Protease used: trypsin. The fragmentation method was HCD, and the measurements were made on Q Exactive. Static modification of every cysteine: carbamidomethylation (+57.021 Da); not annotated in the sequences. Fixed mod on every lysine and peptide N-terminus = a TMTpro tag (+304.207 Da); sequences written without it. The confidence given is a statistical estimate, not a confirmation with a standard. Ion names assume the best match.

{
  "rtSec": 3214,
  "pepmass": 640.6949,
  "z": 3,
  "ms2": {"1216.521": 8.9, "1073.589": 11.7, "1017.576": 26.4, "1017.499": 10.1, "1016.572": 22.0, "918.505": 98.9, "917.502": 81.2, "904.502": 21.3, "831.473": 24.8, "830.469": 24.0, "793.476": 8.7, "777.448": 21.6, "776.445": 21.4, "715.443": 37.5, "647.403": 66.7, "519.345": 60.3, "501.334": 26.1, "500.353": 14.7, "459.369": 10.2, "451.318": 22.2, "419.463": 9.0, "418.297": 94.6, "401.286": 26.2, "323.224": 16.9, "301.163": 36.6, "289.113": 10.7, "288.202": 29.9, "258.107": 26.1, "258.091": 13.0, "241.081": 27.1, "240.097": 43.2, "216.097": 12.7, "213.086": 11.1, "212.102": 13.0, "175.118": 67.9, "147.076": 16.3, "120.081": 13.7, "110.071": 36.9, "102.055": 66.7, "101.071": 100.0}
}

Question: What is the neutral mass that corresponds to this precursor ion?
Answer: It is 1919.063 Da, since (m/z − 1.00728) × 3 gives that value.

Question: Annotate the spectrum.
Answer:
101.07	Q immonium
418.30	b1
917.50	y8
175.12	y1
102.06	E immonium
647.40	b3
519.35	b2
240.10	internal-QE-H2O
715.44	y6
288.20	y2
1017.58	y9+i
401.29	y3
501.33	b2-H2O
258.11	internal-QE
831.47	y7+i
830.47	y7
1016.57	y9
777.45	b4+i
776.45	b4
904.50	b5
500.35	y4
216.10	internal-SQ

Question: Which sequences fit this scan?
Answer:
1. LTQEQVSDSQVLIR (0.99)

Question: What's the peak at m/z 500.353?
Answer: The signal at m/z 500.353 corresponds to y4, namely the last 4 residues (VLIR), charge 1+.

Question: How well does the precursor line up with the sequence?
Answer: Against the calculated m/z of 640.6956, the error is -1.0 ppm.